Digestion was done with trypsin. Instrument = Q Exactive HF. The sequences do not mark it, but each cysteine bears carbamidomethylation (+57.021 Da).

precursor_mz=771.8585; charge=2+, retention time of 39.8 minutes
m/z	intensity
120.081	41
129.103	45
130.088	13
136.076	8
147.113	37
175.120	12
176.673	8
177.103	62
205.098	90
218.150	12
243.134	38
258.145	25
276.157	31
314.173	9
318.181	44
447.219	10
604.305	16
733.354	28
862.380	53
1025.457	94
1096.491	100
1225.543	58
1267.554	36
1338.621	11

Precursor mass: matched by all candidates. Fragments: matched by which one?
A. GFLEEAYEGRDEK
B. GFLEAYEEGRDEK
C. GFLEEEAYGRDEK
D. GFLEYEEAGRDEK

B
Matched b and y ions: 11 for A, 13 for B, 10 for C and 10 for D.

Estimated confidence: 99%
Fragment matches:
- y1, 147.113
- y2, 276.157
- y5, 604.305
- y6, 733.354
- y7, 862.380
- y8, 1025.457
- y9, 1096.491
- y10, 1225.543
- y11, 1338.621
- b2, 205.098
- b3, 318.181
- b4, 447.219
- b11, 1267.554
- y1-H2O, 129.103
- y1-NH3, 130.088
- y2-H2O, 258.145
- a2, 177.103
- internal LE, 243.134
- internal LEA, 314.173
- F immonium, 120.081
- Y immonium, 136.076